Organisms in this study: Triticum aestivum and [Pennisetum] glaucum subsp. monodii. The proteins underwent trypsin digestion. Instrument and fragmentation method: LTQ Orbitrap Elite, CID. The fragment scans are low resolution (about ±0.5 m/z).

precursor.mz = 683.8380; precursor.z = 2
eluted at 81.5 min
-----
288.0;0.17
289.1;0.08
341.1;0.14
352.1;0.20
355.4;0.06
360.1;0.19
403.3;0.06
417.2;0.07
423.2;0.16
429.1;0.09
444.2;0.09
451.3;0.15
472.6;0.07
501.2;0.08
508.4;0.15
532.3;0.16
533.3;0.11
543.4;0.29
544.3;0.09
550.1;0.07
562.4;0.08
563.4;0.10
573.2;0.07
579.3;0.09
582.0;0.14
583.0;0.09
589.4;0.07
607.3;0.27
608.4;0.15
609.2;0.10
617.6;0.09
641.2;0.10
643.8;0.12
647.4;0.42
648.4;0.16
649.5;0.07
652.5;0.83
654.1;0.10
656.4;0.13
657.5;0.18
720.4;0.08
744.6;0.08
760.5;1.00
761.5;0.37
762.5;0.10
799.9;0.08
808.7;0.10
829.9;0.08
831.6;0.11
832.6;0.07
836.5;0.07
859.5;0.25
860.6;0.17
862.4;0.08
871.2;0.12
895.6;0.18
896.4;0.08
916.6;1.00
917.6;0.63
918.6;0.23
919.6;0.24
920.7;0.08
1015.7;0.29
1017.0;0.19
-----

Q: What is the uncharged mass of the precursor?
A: Taking the proton mass 1.00728 off the m/z and then multiplying by 2 gives 1365.661 Da.

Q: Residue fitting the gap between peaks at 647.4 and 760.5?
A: The residue matching the gap of 113.1 is leucine or isoleucine (L/I), residue mass 113.1.

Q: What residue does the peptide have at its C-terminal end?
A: Arginine, symbol R.

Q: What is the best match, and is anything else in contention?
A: FGM[+15.9949]VGVLDDELR
Estimated probability: 0.99

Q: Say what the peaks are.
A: b3 = 352.1 | y3 = 417.2 | a4 = 423.2 | b4 = 451.3 | b5 or y9^2+ = 508.4 | y4 = 532.3 | a6 = 579.3 | y10^2+ = 582.0 | b6-H2O = 589.4 | b6 = 607.3 | y5 = 647.4 | y5 isotope = 648.4 | b7 = 720.4 | y6 = 760.5 | y6 isotope = 761.5 | y7 = 859.5 | y7 isotope = 860.6 | y8 = 916.6 | y8 isotope = 917.6 | y9 = 1015.7

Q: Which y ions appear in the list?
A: y3, y4, y5, y6, y7, y8, y9 and y10.

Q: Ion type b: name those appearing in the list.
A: b3, b4, b6 and b7.

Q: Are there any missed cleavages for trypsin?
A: No missed sites.